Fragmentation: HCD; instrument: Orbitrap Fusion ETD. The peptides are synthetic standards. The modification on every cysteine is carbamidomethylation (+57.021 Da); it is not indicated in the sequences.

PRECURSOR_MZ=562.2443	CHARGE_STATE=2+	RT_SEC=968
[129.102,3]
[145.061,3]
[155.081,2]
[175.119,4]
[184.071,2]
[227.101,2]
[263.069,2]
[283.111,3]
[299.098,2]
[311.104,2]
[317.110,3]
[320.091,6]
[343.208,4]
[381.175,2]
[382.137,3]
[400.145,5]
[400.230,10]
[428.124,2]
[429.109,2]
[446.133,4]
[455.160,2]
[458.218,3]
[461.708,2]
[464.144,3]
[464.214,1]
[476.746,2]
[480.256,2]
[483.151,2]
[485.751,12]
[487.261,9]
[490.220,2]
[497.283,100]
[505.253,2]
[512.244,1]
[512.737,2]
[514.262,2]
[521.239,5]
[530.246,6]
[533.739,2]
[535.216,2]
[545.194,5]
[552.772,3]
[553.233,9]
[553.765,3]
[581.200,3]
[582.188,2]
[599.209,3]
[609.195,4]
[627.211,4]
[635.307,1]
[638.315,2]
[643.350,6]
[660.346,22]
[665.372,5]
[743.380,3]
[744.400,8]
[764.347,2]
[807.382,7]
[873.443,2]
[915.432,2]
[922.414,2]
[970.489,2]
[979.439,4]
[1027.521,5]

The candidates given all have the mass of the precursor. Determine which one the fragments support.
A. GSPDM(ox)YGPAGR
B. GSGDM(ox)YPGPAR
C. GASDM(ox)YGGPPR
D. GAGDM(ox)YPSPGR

Best fit: B
The b and y ion matches total 6 for A, 15 for B, 2 for C and 2 for D.

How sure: 0.99
Peaks accounted for:
175.119,y1
343.208,y3
400.230,y4
497.283,y5
660.346,y6
807.382,y7
922.414,y8
461.708,y8(2+)
979.439,y9
490.220,y9(2+)
533.739,y10(2+)
145.061,b2
317.110,b4
464.144,b5
627.211,b6
480.256,y5-NH3
743.380,y7-CH4SO
915.432,y9-CH4SO
458.218,y9-CH4SO(2+)
184.071,b3-H2O
299.098,b4-H2O
400.145,b5-CH4SO
446.133,b5-H2O
609.195,b6-H2O
599.209,a6
530.246,prec-CH4SO(2+)
553.233,prec-H2O(2+)
155.081,int(PG)
263.069,int(DM(ox))
283.111,int(M(ox)Y-CO)
311.104,int(M(ox)Y)
320.091,int(GDM(ox))
483.151,int(GDM(ox)Y)